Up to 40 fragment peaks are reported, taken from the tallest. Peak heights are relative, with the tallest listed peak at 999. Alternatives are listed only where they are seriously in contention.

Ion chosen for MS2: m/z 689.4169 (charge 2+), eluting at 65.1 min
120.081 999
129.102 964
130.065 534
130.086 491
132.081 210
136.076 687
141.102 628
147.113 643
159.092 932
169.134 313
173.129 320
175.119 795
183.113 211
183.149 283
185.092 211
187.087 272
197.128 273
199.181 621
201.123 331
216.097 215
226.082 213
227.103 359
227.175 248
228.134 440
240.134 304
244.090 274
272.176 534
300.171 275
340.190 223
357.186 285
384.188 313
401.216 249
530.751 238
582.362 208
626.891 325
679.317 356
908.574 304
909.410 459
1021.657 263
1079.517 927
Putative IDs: {"QDILAVRPPQIK": "85%"}
Mods: none
Elemental formula: C62H108N18O17
Calculated monoisotopic mass: 1376.8140 Da
Backbone bonds with an ion: 5 of 11
From protein: Chromatin assembly factor 1 subunit A (CHAF1A, Q13111)
Species: Homo sapiens
Peaks accounted for: 129.102 = y(1)-H2O, 147.113 = y(1), 130.086 = y(1)-NH3, 908.574 = y(8), 244.090 = b(2), 1021.657 = y(9), 216.097 = a(2), 226.082 = b(2)-H2O, 582.362 = y(5)

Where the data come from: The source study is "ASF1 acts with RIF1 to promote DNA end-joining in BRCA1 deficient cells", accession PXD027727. The material is from Homo sapiens. Experimental condition: strain: HEK293T; material: cells; genotype: overexpression of SFB-tagged ASF1B; treatment: bait: SFB-ASF1B; extract: tandem affinity purification. Enzyme: trypsin. Instrument and fragmentation method: Q Exactive HF, HCD.